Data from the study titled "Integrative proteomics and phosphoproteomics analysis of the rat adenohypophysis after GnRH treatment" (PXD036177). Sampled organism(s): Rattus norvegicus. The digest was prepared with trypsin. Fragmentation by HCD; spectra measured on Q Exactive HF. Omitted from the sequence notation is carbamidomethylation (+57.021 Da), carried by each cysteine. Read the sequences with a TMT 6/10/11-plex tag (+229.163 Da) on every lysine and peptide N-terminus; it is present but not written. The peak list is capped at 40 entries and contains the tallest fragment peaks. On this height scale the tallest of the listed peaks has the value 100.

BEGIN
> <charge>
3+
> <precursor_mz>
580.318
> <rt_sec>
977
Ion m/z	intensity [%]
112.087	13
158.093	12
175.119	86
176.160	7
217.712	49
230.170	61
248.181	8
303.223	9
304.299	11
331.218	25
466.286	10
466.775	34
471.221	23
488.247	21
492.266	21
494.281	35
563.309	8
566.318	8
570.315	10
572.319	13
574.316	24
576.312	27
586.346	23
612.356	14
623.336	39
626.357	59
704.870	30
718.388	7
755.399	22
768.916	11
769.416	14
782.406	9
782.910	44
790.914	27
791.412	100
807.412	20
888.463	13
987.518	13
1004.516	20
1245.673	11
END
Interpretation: TYPSESKPSER
Confidence in the match: secure
Also possible: n/a
Molecular formula: C70[13C]8H125N17[15N]2O25 | Calculated monoisotopic mass: 1737.9303 Da | Intensity explained: 57% | Organism: Rattus norvegicus | Observed mass: 1737.932 Da
Annotated peaks: 112.087 Imm-R-17, 158.093 y1-17, 175.119 y1, 230.170 whole tag, 303.223 a1, 331.218 b1, 466.286 a2, 466.775 y6^2, 471.221 y4-17, 488.247 y4, 494.281 b2, 574.316 parent-18^3, 623.336 y9^2, 626.357 b7^2, 704.870 y10^2, 718.388 b9^2, 782.910 b10^2, 807.412 b5, 1245.673 y9